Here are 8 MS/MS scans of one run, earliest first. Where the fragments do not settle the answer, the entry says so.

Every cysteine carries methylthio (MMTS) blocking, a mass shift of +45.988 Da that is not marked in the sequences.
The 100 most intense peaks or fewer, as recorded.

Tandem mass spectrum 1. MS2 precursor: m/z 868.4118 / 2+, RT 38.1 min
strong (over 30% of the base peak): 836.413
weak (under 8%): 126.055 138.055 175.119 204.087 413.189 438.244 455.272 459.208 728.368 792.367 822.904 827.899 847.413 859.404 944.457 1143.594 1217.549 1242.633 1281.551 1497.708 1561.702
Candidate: LANRPNYDNIAM(ox)GDR, 0.90
Error: -1.0 ppm
Peak identities: [(175.119, "y1"), (438.244, "b4-NH3"), (455.272, "b4"), (728.368, "y7-CH4SO"), (792.367, "y7"), (836.413, "precursor-CH4SO^2"), (859.404, "precursor-H2O^2"), (944.457, "b8"), (1217.549, "y11-CH4SO"), (1281.551, "y11"), (1497.708, "b14-CH4SO"), (1561.702, "b14")]

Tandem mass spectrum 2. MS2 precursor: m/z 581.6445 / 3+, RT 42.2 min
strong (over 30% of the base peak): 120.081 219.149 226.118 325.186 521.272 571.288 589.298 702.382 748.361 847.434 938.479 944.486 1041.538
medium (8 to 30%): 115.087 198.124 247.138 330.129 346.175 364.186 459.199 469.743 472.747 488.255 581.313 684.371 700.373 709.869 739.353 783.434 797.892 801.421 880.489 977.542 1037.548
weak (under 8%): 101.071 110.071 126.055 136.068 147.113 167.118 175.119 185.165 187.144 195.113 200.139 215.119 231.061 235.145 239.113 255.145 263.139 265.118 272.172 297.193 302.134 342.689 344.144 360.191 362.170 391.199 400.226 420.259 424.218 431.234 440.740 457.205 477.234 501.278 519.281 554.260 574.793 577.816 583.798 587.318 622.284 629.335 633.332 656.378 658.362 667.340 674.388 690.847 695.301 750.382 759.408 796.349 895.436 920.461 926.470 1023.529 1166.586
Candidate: PQVYTIPPPKEQM(ox)AK, 0.99
Error: +2.5 ppm
Peak identities: [(101.071, "immonium Q"), (147.113, "y1"), (167.118, "internal PP-CO"), (195.113, "internal PP"), (198.124, "a2"), (200.139, "y2-H2O"), (226.118, "b2"), (235.145, "internal VY-CO"), (263.139, "internal VY"), (265.118, "internal YT"), (297.193, "a3"), (325.186, "b3"), (346.175, "internal VYT-H2O"), (364.186, "internal VYT"), (391.199, "internal QVY"), (420.259, "internal PPPK"), (424.218, "y7^2"), (472.747, "y8^2"), (488.255, "b4"), (521.272, "y9^2"), (571.288, "b5-H2O"), (577.816, "y10^2"), (589.298, "b5"), (622.284, "y5"), (674.388, "a6"), (684.371, "b6-H2O"), (702.382, "b6"), (709.869, "y12^2"), (750.382, "y6"), (759.408, "y13^2"), (783.434, "y7-CH4SO"), (847.434, "y7"), (880.489, "y8-CH4SO"), (926.470, "y8-H2O"), (944.486, "y8"), (977.542, "y9-CH4SO"), (1023.529, "y9-H2O"), (1041.538, "y9")]

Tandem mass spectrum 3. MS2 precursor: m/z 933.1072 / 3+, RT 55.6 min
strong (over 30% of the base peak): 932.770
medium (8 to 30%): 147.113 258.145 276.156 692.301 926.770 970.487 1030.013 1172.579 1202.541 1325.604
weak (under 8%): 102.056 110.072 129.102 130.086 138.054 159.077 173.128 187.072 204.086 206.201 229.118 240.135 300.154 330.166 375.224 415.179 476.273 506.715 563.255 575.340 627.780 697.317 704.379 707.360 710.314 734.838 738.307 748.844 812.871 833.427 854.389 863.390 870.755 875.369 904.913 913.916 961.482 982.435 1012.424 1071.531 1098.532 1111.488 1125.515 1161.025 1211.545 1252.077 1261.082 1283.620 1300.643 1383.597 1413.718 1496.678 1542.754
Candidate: GELDDAHHHIEELQTTHEEVTVEK with an M+1 precursor, 0.99
Peak identities: [(102.056, "immonium E"), (110.072, "immonium H"), (129.102, "y1-H2O"), (130.086, "y1-NH3"), (147.113, "y1"), (159.077, "a2"), (187.072, "b2"), (229.118, "internal LD"), (258.145, "y2-H2O"), (276.156, "y2"), (300.154, "b3"), (330.166, "internal EVT"), (375.224, "y3"), (415.179, "b4"), (476.273, "y4"), (506.715, "b9^2"), (563.255, "b10^2"), (575.340, "y5"), (627.780, "b11^2"), (692.301, "b12^2"), (704.379, "y6"), (707.360, "y12^2"), (710.314, "a7"), (738.307, "b7"), (748.844, "b13^2"), (812.871, "b14^2"), (833.427, "y7"), (854.389, "b15-H2O^2"), (863.390, "b15^2"), (870.755, "y22^3"), (875.369, "b8"), (904.913, "b16-H2O^2"), (913.916, "b16^2"), (926.770, "precursor-H2O^3"), (932.770, "precursor^3"), (961.482, "y16^2"), (970.487, "y8"), (982.435, "b17^2"), (1012.424, "b9"), (1030.013, "y17^2"), (1071.531, "y9"), (1098.532, "y18^2"), (1111.488, "b19^2"), (1125.515, "b10"), (1161.025, "b20^2"), (1172.579, "y10"), (1202.541, "b21-H2O^2"), (1211.545, "b21^2"), (1252.077, "b22-H2O^2"), (1261.082, "b22^2"), (1283.620, "y11-NH3"), (1300.643, "y11"), (1325.604, "b23^2"), (1383.597, "b12"), (1413.718, "y12"), (1496.678, "b13"), (1542.754, "y13")]

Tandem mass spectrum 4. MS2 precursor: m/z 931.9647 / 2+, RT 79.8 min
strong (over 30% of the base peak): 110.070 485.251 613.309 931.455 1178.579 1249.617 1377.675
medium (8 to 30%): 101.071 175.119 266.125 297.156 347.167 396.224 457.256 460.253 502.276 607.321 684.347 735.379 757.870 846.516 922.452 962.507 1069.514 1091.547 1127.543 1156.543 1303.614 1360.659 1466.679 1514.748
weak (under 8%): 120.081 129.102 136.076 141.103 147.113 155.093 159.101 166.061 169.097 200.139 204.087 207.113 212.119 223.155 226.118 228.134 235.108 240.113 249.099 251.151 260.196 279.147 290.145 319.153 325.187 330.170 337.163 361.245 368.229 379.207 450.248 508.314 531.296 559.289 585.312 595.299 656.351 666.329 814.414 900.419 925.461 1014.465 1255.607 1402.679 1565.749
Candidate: FSIHQASENIQFLGDR with an M+1 precursor, 0.99
Peak identities: [(101.071, "immonium Q"), (110.070, "immonium H"), (120.081, "immonium F"), (175.119, "y1"), (200.139, "internal NI-CO"), (207.113, "a2"), (223.155, "internal IH-CO"), (228.134, "internal NI"), (235.108, "b2"), (251.151, "internal IH"), (266.125, "internal HQ"), (290.145, "y2"), (337.163, "internal HQA"), (347.167, "y3"), (379.207, "internal IHQ"), (450.248, "internal IHQA"), (457.256, "a4"), (460.253, "y4"), (485.251, "b4"), (585.312, "a5"), (595.299, "b5-H2O"), (607.321, "y5"), (613.309, "b5"), (656.351, "a6"), (684.347, "b6"), (735.379, "y6"), (757.870, "y13^2"), (814.414, "y14^2"), (900.419, "b8"), (922.452, "precursor-H2O^2"), (962.507, "y8"), (1014.465, "b9"), (1091.547, "y9"), (1127.543, "b10"), (1178.579, "y10"), (1249.617, "y11"), (1255.607, "b11"), (1360.659, "y12-NH3"), (1377.675, "y12"), (1402.679, "b12"), (1514.748, "y13")]

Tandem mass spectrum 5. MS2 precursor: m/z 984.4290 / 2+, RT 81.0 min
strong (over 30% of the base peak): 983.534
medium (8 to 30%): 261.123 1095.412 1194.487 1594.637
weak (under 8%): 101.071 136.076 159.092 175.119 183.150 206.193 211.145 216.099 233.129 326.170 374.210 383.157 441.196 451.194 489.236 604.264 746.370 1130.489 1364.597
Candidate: YPIDN(deam)GIVNNWDDM(ox)ER, 0.90
Error: +3.4 ppm
Peak identities: [(136.076, "immonium Y"), (159.092, "immonium W"), (175.119, "y1"), (183.150, "internal PI-CO"), (211.145, "internal PI"), (233.129, "a2"), (261.123, "b2"), (326.170, "internal PID"), (374.210, "b3"), (441.196, "internal PIDN(deam)"), (451.194, "y3"), (489.236, "b4"), (604.264, "b5"), (1095.412, "y8"), (1130.489, "y9-CH4SO"), (1194.487, "y9"), (1364.597, "y11"), (1594.637, "y13")]

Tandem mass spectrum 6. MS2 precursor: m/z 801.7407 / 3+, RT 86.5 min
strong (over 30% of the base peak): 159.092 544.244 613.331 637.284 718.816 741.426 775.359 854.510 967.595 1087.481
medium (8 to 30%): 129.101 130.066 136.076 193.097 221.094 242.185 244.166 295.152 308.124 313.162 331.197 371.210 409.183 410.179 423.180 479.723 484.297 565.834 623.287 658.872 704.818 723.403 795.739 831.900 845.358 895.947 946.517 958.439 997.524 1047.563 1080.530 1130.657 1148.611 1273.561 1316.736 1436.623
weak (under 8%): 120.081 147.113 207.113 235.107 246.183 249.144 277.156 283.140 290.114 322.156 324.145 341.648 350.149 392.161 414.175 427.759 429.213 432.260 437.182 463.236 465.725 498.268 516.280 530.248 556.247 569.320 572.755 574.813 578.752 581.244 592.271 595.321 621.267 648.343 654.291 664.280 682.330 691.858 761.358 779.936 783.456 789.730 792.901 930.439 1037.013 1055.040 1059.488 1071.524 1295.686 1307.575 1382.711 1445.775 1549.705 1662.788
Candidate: KASQNVGSDVAWYQQKPGQSPK, 0.25
Peak identities: [(129.101, "y1-H2O"), (136.076, "immonium Y"), (147.113, "y1"), (159.092, "immonium W"), (244.166, "y2"), (283.140, "internal PGQ"), (331.197, "y3"), (429.213, "internal SQNV"), (498.268, "y5-H2O"), (516.280, "y5"), (595.321, "y6-H2O"), (613.331, "y6"), (741.426, "y7"), (795.739, "precursor-H2O^3"), (831.900, "b15^2"), (895.947, "b16^2"), (1037.013, "b19^2"), (1071.524, "b20-H2O^2"), (1080.530, "b20^2"), (1662.788, "b15")]

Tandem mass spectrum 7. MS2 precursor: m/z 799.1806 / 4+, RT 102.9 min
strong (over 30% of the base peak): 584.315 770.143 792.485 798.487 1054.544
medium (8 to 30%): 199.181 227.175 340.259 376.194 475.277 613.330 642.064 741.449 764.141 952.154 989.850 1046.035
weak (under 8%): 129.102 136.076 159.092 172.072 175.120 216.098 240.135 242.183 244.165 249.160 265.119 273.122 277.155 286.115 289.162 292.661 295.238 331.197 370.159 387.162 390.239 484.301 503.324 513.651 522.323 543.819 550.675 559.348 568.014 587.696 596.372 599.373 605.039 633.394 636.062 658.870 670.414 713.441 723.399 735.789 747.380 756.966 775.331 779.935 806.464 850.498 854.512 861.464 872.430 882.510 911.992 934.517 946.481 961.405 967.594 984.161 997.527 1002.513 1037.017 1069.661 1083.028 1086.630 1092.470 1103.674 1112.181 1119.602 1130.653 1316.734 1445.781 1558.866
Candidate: unidentified

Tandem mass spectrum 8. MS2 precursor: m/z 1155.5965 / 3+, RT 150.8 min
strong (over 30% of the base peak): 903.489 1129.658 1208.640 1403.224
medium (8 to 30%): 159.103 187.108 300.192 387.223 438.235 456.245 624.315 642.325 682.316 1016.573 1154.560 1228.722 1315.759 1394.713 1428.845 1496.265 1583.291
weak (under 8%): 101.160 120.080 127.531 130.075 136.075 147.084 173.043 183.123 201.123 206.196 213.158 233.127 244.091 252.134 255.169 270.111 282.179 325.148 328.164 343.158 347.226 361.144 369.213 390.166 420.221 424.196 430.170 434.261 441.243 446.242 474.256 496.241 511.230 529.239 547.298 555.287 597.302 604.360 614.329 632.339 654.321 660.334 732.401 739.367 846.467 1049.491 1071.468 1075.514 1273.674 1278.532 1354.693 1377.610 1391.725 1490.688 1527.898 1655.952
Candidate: SVISSWPYEPQQQAADQVLSVLLGNQGLSSIK with a sodium ion in place of a proton (+21.982 Da); the site is not settled, 0.90
Peak identities: [(136.075, "immonium Y"), (187.108, "b2"), (201.123, "internal IS"), (213.158, "internal VI"), (282.179, "b3-H2O"), (300.192, "b3"), (328.164, "internal QQA"), (347.226, "y3"), (369.213, "b4-H2O"), (387.223, "b4"), (390.166, "internal PYE"), (434.261, "y4"), (456.245, "b5-H2O"), (474.256, "b5"), (604.360, "y6"), (632.339, "a6"), (642.325, "b6-H2O"), (660.334, "b6"), (846.467, "y8"), (903.489, "y9"), (1016.573, "y10"), (1049.491, "b9"), (1129.658, "y11"), (1208.640, "y23^2"), (1228.722, "y12"), (1315.759, "y13"), (1354.693, "y25^2"), (1394.713, "y26-NH3^2"), (1403.224, "y26^2"), (1428.845, "y14"), (1496.265, "y27^2"), (1527.898, "y15"), (1583.291, "y29^2"), (1655.952, "y16")]

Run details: enzyme=trypsin. Instrument of acquisition: LTQ Orbitrap Elite.